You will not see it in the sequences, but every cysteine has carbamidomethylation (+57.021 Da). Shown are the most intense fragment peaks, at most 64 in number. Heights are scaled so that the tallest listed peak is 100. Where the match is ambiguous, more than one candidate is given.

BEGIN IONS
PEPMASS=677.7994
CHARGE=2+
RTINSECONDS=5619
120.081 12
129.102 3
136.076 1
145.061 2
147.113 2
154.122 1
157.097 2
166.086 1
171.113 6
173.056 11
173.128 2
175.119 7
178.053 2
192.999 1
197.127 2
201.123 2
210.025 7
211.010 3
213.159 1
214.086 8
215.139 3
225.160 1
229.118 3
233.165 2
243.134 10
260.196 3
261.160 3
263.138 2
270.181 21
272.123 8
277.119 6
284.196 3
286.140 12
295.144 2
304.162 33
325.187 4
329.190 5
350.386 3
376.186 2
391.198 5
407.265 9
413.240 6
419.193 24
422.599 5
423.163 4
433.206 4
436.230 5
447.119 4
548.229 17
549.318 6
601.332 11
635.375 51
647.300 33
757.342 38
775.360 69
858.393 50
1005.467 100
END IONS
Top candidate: [Carbamyl]-EIFM[Oxidation]QVEDER (confidence 90%)
Elemental formula: C56H87N15O22S
Calculated mass: 1353.5871 Da
Matched intensity: 66%
Backbone bonds with an ion: 9 of 9
Species: Homo sapiens
Precursor neutral mass: 1353.584 Da
Ions assigned:
imm(F): 120.081
a1: 145.061
b1: 173.056
y1: 175.119
internal VE-CO: 201.123
internal VE: 229.118
internal IF-CO: 233.165
internal IF: 261.160
b2: 286.140
y2: 304.162
y3: 419.193
b3: 433.206
y4: 548.229
y5: 647.300
y6-H2O: 757.342
y6: 775.360
y7-CH4SO: 858.393
y8-CH4SO: 1005.467

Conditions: The sample was obtained from Homo sapiens. Experimental condition: clinical group: ovarian cancer metastasis; extract: ECM enrichment, urea solubilization, trypsin digest. Digestion was done with trypsin. Instrument | Q Exactive.